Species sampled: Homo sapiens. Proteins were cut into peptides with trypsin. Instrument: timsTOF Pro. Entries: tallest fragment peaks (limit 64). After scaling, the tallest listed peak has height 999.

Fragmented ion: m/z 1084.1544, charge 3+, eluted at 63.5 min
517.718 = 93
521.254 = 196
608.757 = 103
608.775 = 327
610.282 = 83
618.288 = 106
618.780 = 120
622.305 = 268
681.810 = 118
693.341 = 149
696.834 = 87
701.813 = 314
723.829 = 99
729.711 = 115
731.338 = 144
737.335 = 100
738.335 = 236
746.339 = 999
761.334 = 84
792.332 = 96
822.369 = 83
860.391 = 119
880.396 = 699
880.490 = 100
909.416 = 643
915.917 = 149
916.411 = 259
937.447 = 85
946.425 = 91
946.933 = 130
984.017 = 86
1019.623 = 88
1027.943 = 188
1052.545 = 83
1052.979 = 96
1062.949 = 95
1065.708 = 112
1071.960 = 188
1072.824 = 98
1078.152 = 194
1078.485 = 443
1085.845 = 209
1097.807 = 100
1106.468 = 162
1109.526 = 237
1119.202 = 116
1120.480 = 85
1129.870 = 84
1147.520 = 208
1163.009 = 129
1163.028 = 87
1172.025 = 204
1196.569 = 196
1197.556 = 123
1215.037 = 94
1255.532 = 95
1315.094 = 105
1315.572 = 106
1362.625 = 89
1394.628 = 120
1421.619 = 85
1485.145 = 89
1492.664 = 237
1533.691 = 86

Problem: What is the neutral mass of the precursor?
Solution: From (m/z − 1.00728) × 3 we get 3249.441 Da.

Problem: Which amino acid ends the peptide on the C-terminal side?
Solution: Residue: lysine (K).

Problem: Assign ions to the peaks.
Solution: y5 = 521.25; y6 +T = 622.31; y7 +A = 693.34; y8 +E = 822.37; y9 +S = 909.42; y11 +SI = 1109.53; y12 +S = 1196.57; y14^2 +SY = 723.83; y15 +S = 1533.69; y17^2 +PE = 880.40; y18^2 +A = 915.92; y27^2 = 1492.66; b6 = 731.34; b7 +E = 860.39; b8^2 +C(+71.04) = 517.72; b9 +I = 1147.52; b12^2 +SWA = 746.34; b16^2 = 946.43; b17^2 +Y = 1027.94; b21^2 = 1215.04; b23^2 +EA = 1315.09; b10-H2O^2 = 608.78; b11-H2O^2 = 701.81; b12-H2O^2 = 737.34; p-H2O^3 = 1078.15; p-NH3^3 = 1078.49; y18^2 iso1 = 916.41; b16^2 iso1 = 946.93

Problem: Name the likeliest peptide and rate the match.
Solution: EHEHVVEC(+71.04)ISWAPESSYSSISEATGSETK (0.99)